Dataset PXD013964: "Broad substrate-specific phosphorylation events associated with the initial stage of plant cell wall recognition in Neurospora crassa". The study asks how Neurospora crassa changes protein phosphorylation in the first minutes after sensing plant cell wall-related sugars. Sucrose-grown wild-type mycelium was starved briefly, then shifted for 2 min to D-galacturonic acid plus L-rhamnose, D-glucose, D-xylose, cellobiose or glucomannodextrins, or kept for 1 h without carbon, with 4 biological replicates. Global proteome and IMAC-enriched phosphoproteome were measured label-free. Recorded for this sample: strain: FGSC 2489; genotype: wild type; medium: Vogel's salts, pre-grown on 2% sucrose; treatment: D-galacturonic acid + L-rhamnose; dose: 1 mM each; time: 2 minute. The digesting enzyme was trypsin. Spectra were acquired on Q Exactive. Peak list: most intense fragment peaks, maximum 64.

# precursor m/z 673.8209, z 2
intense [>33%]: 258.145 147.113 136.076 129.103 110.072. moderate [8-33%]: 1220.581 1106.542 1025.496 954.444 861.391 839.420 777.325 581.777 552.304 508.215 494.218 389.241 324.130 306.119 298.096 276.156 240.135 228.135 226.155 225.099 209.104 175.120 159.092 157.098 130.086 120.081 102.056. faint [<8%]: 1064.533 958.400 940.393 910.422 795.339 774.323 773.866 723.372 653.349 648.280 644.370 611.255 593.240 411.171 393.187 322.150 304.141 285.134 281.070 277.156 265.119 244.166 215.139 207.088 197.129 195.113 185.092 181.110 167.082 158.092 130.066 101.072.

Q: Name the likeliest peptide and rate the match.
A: PSHADWTYLEK [0.99]

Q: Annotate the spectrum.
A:
- imm E, 102.06
- imm H, 110.07
- y1-H2O, 129.10
- y1-NH3, 130.09
- imm Y, 136.08
- y1, 147.11
- a2, 157.10
- imm W, 159.09
- b2-H2O, 167.08
- HA-CO internal, 181.11
- b2, 185.09
- SH-H2O internal, 207.09
- HA internal, 209.10
- SH internal, 225.10
- y2-H2O, 258.15
- TY internal, 265.12
- y2, 276.16
- YL internal, 277.16
- b3-H2O, 304.14
- b3, 322.15
- HAD internal, 324.13
- y3, 389.24
- b4, 393.19
- b5, 508.22
- y4, 552.30
- y9++, 581.78
- y5, 653.35
- b7-H2O, 777.33
- b7, 795.34
- y6, 839.42
- b8-H2O, 940.39
- y7, 954.44
- b8, 958.40
- y8, 1025.50